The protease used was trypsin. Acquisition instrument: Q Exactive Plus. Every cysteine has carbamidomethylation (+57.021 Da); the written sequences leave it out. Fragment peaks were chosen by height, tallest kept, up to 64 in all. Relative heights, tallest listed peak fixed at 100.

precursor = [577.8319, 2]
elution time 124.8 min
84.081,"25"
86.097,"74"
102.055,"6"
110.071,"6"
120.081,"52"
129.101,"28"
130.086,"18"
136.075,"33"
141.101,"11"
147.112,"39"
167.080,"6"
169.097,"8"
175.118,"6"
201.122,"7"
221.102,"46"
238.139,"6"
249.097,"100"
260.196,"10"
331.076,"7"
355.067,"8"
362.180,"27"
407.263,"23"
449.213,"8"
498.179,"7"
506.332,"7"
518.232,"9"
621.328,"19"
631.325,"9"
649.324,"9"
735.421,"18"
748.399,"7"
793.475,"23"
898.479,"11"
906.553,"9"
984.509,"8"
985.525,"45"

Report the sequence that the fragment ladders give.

The precursor appears at m/z 577.8319 with charge 2+; its neutral mass is 1153.649 Da.

y series from the C-terminal end, starting value H2O + H+ (19.018):
y1 147.112: +128.094 = K
y2 260.196: +113.084 = L/I
y3 407.263: +147.067 = F
y4 506.332: +99.069 = V
y ion 793.475: +287.143 = a gap (could be M + R, or T + W, in either order)
y ion 906.553: +113.078 = L/I
Mass difference, last y ion to MH+: 248.10 = a gap (could be F + T, in either order)

The b series goes from the N-terminus, and its starting value is a proton (1.007):
b2 249.097: +248.090 = a gap (could be M(+15.99) + T, in either order)
b3 362.180: +113.083 = L/I
b4 449.213: +87.033 = S
b6 649.324: +200.111 = a gap (could be L/I + S, or T + V, in either order)
b7 748.399: +99.075 = V
From the last b ion up to MH+ less water: 388.25 = a gap of unknown composition

From these steps alone: [248.090 Da]LS[200.111 Da]VFLK. Mass does not tell L from I, so L stands for either.

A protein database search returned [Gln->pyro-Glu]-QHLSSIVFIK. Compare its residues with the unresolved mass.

[Gln->pyro-Glu]-QH weighs 248.091, for the gap of 248.090.
SI weighs 200.116, for the gap of 200.111.
Its calculated mass is 1153.650 Da, and the precursor gives 1153.649.

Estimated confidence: confident, 99%
Peak assignments: 147.112 [y(1)]; 260.196 [y(2)]; 407.263 [y(3)]; 506.332 [y(4)]; 793.475 [y(7)]; 906.553 [y(8)]; 249.097 [b(2)]; 362.180 [b(3)]; 449.213 [b(4)]; 649.324 [b(6)]; 748.399 [b(7)]; 129.101 [y(1)-H2O]; 130.086 [y(1)-NH3]; 518.232 [b(5)-H2O]; 631.325 [b(6)-H2O]; 221.102 [a(2)]; 621.328 [a(6)]; 201.122 [int(LS)]; 84.081 [imm K-NH3]; 86.097 [imm L/I]; 110.071 [imm H]; 120.081 [imm F]